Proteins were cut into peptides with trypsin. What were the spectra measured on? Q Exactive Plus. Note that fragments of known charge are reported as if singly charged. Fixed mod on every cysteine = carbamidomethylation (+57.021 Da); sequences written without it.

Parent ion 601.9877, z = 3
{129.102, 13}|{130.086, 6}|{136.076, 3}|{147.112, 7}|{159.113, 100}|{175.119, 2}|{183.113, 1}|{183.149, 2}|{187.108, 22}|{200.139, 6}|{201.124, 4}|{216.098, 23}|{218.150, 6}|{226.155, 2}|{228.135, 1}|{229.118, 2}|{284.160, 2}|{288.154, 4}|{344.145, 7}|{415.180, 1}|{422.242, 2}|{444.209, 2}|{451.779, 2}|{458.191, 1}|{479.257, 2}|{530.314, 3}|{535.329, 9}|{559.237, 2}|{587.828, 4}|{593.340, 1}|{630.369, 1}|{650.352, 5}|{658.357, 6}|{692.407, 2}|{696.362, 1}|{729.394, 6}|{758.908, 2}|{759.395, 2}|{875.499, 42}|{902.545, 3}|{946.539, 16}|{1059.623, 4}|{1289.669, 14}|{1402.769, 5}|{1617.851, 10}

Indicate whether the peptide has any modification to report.
No, none to report.

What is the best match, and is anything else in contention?
  SVTNLDDLAPKDLGFAK: 0.99

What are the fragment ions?
y1-H2O+ (129.102), y1-NH3+ (130.086), y1+ (147.112), a2+ (159.113), y3++ (183.113), b2+ (187.108), y2-H2O+ (200.139), y2-NH3+ (201.124), internal TN (216.098), y2+ (218.150), internal PK (226.155), internal NL (228.135), internal LD (229.118), b3+ (288.154), internal LDD (344.145), internal DDLA (415.180), y4+ (422.242), internal TNLD (444.209), internal NLDD (458.191), y10++ (530.314), y5+ (535.329), y11++ (587.828), y6+ (650.352), internal PKDLGF (658.357), y14++ (758.908), y8+ (875.499), y9+ (946.539), y10+ (1059.623), y12+ (1289.669), y13+ (1402.769), y15+ (1617.851)